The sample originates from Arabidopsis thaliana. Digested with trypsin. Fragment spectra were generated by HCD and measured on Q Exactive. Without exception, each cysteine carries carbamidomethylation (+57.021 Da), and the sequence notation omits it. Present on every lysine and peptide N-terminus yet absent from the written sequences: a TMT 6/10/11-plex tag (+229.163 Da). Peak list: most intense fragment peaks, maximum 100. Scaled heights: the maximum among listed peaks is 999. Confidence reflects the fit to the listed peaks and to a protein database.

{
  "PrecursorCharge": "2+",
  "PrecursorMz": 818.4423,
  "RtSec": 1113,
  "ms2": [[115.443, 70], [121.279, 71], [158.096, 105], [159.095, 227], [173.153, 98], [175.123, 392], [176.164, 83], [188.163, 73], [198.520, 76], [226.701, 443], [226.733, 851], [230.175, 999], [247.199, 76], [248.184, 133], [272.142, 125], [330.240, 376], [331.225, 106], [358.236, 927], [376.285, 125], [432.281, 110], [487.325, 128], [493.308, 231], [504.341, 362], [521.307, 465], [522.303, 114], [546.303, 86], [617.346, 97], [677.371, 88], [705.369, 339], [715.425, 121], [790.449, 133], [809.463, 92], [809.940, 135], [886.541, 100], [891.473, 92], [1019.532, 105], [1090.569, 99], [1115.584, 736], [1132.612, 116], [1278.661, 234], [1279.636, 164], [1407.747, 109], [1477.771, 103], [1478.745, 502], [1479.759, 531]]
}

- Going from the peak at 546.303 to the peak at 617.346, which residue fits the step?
  Measured gap 71.043 versus residue mass 71.037: a match to alanine (A).

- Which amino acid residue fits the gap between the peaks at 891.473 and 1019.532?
  gap=128.059; residue=glutamine (Q); residue mass=128.059

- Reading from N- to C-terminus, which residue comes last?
  Arginine, symbol R.

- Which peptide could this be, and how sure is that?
    QYPSWQAVSANR, 0.99

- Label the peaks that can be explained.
  y1-17 at 158.096; imm(W) at 159.095; y1 at 175.123; tag ion at 230.175; y2-17 at 272.142; a1 at 330.240; b1 at 358.236; a2 at 493.308; b2 at 521.307; b2+i at 522.303; y5 at 546.303; y6 at 617.346; prec-17(2+) at 809.940; b5 at 891.473; b6 at 1019.532; b7 at 1090.569; y10 at 1115.584; y11 at 1278.661